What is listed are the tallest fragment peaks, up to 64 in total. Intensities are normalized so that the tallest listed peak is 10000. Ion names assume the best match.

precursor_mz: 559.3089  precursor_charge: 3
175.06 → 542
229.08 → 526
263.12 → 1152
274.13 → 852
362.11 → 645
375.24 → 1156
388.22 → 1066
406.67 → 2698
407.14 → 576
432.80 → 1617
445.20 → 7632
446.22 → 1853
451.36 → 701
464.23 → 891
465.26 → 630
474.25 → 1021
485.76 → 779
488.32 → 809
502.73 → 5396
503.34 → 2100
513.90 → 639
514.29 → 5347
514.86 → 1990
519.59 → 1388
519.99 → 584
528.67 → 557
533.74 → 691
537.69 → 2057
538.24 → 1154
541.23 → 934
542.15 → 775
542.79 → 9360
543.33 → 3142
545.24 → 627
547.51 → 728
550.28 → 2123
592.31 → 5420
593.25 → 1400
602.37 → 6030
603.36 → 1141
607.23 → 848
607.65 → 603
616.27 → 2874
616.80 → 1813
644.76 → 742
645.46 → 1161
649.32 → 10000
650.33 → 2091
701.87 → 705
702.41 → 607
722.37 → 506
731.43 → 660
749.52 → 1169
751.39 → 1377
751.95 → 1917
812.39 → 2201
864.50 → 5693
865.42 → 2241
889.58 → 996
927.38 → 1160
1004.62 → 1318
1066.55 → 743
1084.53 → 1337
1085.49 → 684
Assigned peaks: 175.06 (y1) | 274.13 (y2) | 388.22 (y3) | 445.20 (y4) | 592.31 (y5) | 649.32 (y6) | 812.39 (y7) | 406.67 (y7++) | 927.38 (y8) | 464.23 (y8++) | 537.69 (y9++) | 503.34 (b2) | 602.37 (b3) | 749.52 (b4) | 375.24 (b4++) | 864.50 (b5) | 514.29 (b6++) | 1084.53 (b7) | 542.79 (b7++) | 616.27 (b8++) | 644.76 (b9++) | 701.87 (b10++) | 751.39 (b11++) | 731.43 (b4-H2O) | 1066.55 (b7-H2O) | 533.74 (b7-H2O++) | 446.22 (y4 iso1) | 593.25 (y5 iso1) | 603.36 (b3 iso1) | 650.33 (y6 iso1) | 865.42 (b5 iso1) | 1085.49 (b7 iso1)
First choice: [TMTpro]-VVVFDYGFGNVR
Estimated confidence: firm
Modifications: a TMTpro tag on the N-terminus; Formula: C73[13C]7H119N17[15N]2O20; Precursor error: -0.3 ppm; Intensity explained: 69%; Bond coverage: 10 of 11; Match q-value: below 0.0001; Organism: Streptomyces formicae; Order not fixed by the main ion series: V1-V2

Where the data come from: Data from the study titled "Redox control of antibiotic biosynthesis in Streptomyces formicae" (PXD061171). Taxon: Streptomyces formicae. Digestion was done with trypsin. For these measurements the instrument was Orbitrap Eclipse and fragmentation was done by CID. Fragments were measured at unit resolution, so match them within 0.5 m/z.